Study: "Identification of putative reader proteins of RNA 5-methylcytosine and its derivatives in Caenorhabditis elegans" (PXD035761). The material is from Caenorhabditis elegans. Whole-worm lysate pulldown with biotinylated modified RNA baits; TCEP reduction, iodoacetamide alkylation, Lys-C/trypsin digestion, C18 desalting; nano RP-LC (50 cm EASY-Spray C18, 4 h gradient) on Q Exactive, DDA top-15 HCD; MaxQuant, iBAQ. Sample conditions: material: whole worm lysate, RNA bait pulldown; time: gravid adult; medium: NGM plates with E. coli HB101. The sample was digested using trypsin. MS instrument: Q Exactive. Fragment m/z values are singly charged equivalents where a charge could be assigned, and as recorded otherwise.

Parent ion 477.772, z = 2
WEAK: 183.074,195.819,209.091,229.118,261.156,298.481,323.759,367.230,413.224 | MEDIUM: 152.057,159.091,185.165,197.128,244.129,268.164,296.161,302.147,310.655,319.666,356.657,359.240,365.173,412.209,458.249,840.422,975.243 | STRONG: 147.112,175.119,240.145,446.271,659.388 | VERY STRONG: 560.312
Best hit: (-17.03)-QAIVNSAIR (prob. 99%)
PTMs: cyclisation to pyroglutamate on the N-terminus
Formula: C41H71N13O13
Cleavages seen: 6 of 8
Protein: Serine/arginine repetitive matrix protein 2-like (CELE_F49C12.15, G5EEX7)
Residues: 70-78
Species: Caenorhabditis elegans
Observed mass: 953.529 Da
Order not shown by the fragments: Q1-A2, A7-I8
Fragment assignments: 175.12 [y1], 183.07 [b2], 268.16 [a3], 296.16 [b3], 359.24 [y3], 446.27 [y4], 560.31 [y5], 659.39 [y6]